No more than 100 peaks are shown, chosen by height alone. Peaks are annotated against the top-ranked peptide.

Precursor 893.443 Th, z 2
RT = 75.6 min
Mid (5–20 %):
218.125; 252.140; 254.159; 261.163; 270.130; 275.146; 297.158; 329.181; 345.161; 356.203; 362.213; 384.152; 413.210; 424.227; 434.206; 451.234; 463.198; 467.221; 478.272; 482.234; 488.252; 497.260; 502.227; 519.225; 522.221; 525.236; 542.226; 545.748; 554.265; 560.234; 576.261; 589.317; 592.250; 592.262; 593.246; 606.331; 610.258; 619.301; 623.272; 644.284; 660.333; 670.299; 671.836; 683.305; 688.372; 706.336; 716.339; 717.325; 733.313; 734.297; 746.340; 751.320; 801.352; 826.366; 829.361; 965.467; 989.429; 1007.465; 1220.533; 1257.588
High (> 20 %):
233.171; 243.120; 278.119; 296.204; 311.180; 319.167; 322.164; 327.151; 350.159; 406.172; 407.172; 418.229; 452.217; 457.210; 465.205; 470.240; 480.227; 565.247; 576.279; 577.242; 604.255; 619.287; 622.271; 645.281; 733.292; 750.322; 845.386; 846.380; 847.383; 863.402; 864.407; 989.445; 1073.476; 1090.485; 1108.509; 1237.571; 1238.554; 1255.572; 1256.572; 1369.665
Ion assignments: 319.17 [y(4)]; 327.15 [b(3)-H2O]; 329.18 [internal-VTAG]; 345.16 [b(3)]; 406.17 [internal-YNQ]; 418.23 [y(5)]; 592.25 [internal-WYNQ]; 604.26 [b(5)-H2O]; 622.27 [b(5)]; 623.27 [b(5) 13C]; 733.29 [b(6)-NH3]; 734.30 [b(6)-NH3 13C]; 750.32 [b(6)]; 751.32 [b(6) 13C]; 845.39 [b(7)-H2O]; 846.38 [b(7)-NH3]; 847.38 [b(7)-NH3 13C]; 863.40 [b(7)]; 989.45 [b(9)-H2O]; 1007.47 [b(9)]; 1090.49 [b(10)-H2O]; 1108.51 [b(10)]; 1237.57 [b(11)-H2O]; 1238.55 [b(11)-NH3]; 1255.57 [b(11)]; 1256.57 [b(11) 13C]
Proposed peptide: GTWYNQLGSTFIVTAGA (confidence 99%)
Calculated monoisotopic mass: 1784.8733 Da; Matched intensity: 37%; Bonds covered: 9 of 16; Peptide ends: one end was not made by the enzyme; Residues the ladder does not order: G1-W3, Y4-N5, G8-S9, T14-A17

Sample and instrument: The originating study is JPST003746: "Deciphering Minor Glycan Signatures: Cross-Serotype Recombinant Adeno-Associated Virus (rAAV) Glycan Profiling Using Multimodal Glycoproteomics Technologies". Sample details: organism: adeno-associated virus (recombinant vector); strain: AAV serotype 5; material: purified recombinant AAV vector preparation. Proteolysis: Asp-N. What were the spectra measured on? timsTOF fleX MALDI-2.